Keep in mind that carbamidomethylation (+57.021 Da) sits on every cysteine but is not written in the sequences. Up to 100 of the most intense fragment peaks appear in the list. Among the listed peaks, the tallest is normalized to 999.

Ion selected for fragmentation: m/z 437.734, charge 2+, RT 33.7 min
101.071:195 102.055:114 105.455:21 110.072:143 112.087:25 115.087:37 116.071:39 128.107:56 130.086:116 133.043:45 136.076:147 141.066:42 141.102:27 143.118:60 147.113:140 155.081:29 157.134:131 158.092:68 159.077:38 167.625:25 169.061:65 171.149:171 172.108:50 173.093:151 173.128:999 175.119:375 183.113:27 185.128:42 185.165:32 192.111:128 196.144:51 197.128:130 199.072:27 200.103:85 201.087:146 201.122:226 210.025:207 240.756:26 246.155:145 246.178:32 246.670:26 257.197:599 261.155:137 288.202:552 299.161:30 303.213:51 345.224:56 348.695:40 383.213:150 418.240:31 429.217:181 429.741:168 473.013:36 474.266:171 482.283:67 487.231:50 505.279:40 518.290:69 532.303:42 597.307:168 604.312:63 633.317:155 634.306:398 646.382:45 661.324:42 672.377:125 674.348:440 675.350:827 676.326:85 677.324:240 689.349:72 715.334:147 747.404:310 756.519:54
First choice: TVAEADLR (90%)
Mods: none
Molecular formula: C36H63N11O14
Theoretical neutral mass: 873.4556 Da
Bond coverage: 4 of 7
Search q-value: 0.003
Neutral mass: 873.453 Da
Order taken from the database: T1-V2, A3-E4, A5-D6
Ion assignments: 102.06 -> Imm-E, 112.09 -> Imm-R-NH3, 158.09 -> y1-NH3, 173.13 -> a2, 175.12 -> y1, 183.11 -> b2-H2O, 201.12 -> b2, 288.20 -> y2, 429.22 -> parent-NH3^2, 474.27 -> y4, 674.35 -> y6

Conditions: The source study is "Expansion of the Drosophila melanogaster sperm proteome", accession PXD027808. The specimen is from Drosophila melanogaster. The enzyme used for digestion was trypsin. The instrument was Q Exactive.